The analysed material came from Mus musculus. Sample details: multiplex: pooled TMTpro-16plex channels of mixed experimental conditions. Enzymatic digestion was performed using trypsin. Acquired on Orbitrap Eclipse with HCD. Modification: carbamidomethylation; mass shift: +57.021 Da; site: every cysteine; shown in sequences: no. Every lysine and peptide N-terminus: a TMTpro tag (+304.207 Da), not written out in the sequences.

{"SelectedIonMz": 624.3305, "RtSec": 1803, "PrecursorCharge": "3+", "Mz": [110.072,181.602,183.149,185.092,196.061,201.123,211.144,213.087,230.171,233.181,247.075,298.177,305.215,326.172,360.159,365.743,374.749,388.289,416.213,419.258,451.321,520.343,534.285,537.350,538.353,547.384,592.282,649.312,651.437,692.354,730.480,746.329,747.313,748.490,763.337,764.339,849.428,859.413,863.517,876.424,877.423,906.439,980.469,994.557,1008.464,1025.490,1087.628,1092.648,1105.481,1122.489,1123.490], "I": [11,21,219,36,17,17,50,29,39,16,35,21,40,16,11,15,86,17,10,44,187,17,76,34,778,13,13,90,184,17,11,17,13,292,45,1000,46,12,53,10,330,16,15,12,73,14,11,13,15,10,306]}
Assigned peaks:
183.149,internal-PI-CO
185.092,internal-DP-CO
201.123,internal-IS
211.144,internal-PI
213.087,internal-DP
247.075,internal-MD
298.177,internal-PIS
305.215,cleaved tag
326.172,internal-DPI
360.159,internal-DIM
365.743,y4-H2O++
374.749,y4++
419.258,b1+
451.321,y1+
520.343,y2-H2O+
534.285,b2+
538.353,y2+
649.312,b3+
651.437,y3+
730.480,y4-H2O+
746.329,b4-H2O+
747.313,b4-NH3+
748.490,y4+
764.339,b4+
849.428,a5+
859.413,b5-H2O+
863.517,y5+
877.423,b5+
980.469,a6+
994.557,y6+
1008.464,b6+
1105.481,b7-H2O+
1123.490,b7+
Candidate sequences:
  NDDDIMDPISK - 0.99
Modified residues: only the fixed ones; Formula: C67[13C]14H133N15[15N]4O28S; Calculated mass: 1869.9639 Da; Error: +3.1 ppm; Intensity explained: 93%; Bond coverage: 10 of 10; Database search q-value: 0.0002; Protein's organism: Mus musculus